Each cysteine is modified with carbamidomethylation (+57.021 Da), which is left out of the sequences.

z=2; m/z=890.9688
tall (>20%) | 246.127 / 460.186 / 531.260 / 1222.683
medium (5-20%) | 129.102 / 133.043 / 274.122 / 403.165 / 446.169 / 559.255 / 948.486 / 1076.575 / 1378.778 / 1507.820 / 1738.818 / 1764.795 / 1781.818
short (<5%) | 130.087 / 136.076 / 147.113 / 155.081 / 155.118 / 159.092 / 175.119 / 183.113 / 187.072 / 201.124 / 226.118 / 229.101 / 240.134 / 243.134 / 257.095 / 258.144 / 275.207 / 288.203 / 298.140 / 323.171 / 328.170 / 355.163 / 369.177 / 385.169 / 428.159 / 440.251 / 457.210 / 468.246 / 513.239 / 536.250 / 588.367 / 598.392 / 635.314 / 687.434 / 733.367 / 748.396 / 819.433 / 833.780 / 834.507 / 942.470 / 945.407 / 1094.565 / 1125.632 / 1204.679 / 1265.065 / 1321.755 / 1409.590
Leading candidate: CIEGVPGFSFVLAEKK, probability 99%
Elemental formula: C82H129N19O23S
Calculated monoisotopic mass: 1779.9229 Da
Error: +0.1 ppm
Measured neutral mass: 1779.923 Da
Peaks accounted for: y1-18 = 129.10, y1-17 = 130.09, a1 = 133.04, y1 = 147.11, int PG = 155.08, int EG = 187.07, int EK-18 = 240.13, int IE = 243.13, a2 = 246.13, int EK = 258.14, b2 = 274.12, y2 = 275.21, b3 = 403.17, b4 = 460.19, a5 = 531.26, int PGFSF = 536.25, b5 = 559.26, y5 = 588.37, y6 = 687.43, y7 = 834.51, y10 = 1125.63, y11-18 = 1204.68, y11 = 1222.68, y12 = 1321.76, y13 = 1378.78, y14 = 1507.82

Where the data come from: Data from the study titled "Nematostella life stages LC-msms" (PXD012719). This one is from Nematostella vectensis. enzyme=trypsin. Instrument = Q Exactive. Multiply charged fragments may be listed at their singly charged m/z, since the data were charge-deconvoluted.